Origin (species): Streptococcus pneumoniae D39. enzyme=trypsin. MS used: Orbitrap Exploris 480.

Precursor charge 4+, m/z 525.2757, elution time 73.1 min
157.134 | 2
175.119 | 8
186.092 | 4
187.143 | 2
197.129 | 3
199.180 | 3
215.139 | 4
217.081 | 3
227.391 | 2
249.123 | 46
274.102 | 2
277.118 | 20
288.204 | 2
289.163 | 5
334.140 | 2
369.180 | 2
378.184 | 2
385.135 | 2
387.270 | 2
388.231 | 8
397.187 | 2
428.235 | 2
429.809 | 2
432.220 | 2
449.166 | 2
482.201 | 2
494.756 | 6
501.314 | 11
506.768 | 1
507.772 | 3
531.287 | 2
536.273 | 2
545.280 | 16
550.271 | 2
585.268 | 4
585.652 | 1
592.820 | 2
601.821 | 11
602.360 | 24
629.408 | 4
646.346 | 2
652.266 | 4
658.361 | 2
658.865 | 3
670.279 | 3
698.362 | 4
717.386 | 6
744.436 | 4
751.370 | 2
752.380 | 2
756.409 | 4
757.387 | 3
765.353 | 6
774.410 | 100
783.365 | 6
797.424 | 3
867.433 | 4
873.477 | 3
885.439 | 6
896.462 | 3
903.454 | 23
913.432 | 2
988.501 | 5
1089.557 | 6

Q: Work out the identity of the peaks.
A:
mz,ion
175.12,y1
288.20,y2
387.27,y3
501.31,y4
629.41,y5
744.44,y6
873.48,y7
988.50,y8
494.76,y8^2
1089.56,y9
545.28,y9^2
601.82,y10^2
658.36,y11^2
274.10,b3
482.20,b5
670.28,b7
783.37,b8
428.24,y7-18^2
536.27,y9-18^2
592.82,y10-18^2
652.27,b7-18
765.35,b8-18
658.87,y11^2 M+1

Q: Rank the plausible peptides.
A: GSEAHSTIILTDEDKNVLR
P(correct): 99%
Likely interfering peptide: FEGDTLVNR/2 at m/z 525.76, with b2 277.12, y2 289.16, b3 334.14, y3 388.23, b4 449.17, y5 602.36, y6 717.39, y7 774.41, y8 903.45